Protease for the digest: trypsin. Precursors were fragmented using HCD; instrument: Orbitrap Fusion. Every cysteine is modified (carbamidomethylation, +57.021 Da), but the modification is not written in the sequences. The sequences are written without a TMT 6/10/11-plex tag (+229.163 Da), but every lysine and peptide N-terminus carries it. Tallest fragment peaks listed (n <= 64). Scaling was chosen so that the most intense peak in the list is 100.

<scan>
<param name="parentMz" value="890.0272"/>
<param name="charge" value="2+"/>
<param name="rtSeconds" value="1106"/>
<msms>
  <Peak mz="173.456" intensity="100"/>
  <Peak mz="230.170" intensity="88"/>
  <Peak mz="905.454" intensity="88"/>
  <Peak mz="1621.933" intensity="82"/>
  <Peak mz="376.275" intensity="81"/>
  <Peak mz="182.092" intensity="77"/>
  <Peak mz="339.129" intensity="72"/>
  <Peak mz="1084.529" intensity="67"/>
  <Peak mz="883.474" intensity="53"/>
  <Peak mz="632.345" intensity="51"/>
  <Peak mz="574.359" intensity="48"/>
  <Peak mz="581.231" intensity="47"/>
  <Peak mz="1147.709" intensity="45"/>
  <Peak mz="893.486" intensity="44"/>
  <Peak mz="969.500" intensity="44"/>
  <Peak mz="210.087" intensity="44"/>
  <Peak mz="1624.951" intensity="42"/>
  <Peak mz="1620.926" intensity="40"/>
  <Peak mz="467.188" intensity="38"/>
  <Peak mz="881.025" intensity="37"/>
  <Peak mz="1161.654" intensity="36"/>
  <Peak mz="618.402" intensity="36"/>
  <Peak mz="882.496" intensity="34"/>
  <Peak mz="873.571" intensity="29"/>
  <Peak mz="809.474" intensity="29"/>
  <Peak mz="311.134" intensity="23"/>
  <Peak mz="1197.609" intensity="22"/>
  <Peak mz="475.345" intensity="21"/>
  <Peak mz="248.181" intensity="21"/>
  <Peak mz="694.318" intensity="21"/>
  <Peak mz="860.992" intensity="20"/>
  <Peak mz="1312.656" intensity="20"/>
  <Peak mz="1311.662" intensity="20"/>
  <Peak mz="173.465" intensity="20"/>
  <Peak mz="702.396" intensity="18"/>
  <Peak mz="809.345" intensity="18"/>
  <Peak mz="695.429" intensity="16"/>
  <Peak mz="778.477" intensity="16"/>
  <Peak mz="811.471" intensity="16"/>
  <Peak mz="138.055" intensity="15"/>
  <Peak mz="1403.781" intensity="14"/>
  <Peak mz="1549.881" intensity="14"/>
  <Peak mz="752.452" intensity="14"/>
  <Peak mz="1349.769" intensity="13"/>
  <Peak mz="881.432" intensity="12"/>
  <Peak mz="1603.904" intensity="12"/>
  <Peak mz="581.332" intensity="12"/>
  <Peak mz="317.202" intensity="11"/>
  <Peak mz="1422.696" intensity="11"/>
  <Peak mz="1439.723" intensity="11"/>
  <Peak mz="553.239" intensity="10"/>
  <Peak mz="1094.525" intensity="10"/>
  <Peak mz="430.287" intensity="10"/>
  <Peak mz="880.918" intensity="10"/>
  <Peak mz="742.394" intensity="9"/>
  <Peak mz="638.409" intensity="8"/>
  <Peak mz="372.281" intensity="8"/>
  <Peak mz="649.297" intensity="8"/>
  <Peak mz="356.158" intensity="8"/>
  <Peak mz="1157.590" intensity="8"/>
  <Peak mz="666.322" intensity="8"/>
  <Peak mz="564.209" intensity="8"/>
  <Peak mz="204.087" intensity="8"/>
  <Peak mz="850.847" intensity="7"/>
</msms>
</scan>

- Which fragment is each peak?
  230.170 (intact tag), 317.202 (b1+), 376.275 (y1+), 430.287 (b2+), 574.359 (y6++), 581.332 (b7++), 618.402 (y3+), 632.345 (b4+), 702.396 (b9++), 881.025 (precursor-H2O++), 1147.709 (y6+), 1161.654 (b7+), 1349.769 (y8+), 1403.781 (b9+)

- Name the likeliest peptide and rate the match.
  SISDGKDLEK
Reliability: 0.95